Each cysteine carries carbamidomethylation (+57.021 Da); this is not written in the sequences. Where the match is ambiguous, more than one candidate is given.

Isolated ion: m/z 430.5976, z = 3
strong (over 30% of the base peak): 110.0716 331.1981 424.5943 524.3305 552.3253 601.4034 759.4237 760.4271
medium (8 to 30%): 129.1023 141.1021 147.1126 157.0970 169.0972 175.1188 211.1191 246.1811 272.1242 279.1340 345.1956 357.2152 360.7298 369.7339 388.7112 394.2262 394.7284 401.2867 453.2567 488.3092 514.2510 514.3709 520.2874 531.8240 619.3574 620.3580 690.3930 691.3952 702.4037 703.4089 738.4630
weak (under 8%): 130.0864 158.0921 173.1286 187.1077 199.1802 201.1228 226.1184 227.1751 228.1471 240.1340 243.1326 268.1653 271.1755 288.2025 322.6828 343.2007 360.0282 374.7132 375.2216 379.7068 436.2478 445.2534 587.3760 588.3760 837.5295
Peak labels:
- 175.1188: y1
- 288.2025: y2
- 401.2867: y3
- 514.3709: y4
- 601.4034: y5
- 738.4630: y6
- 369.7339: y6 2+
- 837.5295: y7
- 531.8240: y9 2+
- 228.1471: b2
- 453.2567: b4
- 552.3253: b5
- 345.1956: b6 2+
- 388.7112: b7 2+
- 445.2534: b8 2+
- 158.0921: y1-NH3
- 271.1755: y2-NH3
- 360.7298: y6-H2O 2+
- 211.1191: b2-NH3
- 379.7068: b7-H2O 2+
- 436.2478: b8-H2O 2+
- 524.3305: a5
- 424.5943: parent-H2O 3+
- 173.1286: int SL-CO
- 199.1802: int LL-CO
- 201.1228: int SL
- 226.1184: int PQ
- 227.1751: int LL
- 110.0716: imm(H)
Peptide call: ARPQVHSLLLR [0.99]
Modified residues: none | Matched intensity: 57% | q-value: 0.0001
Probable second peptide in the scan: VGDVIEVK/2 at m/z 429.75, with y1 147.1126, b2 157.0970, y2 246.1811, b3 272.1242, y3 375.2216, y4 488.3092, y5 587.3760, y6 702.4037, y7 759.4237

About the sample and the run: This one is from Methylocystis hydrogenophila. The enzyme used for digestion was trypsin. Acquisition was done on Q Exactive.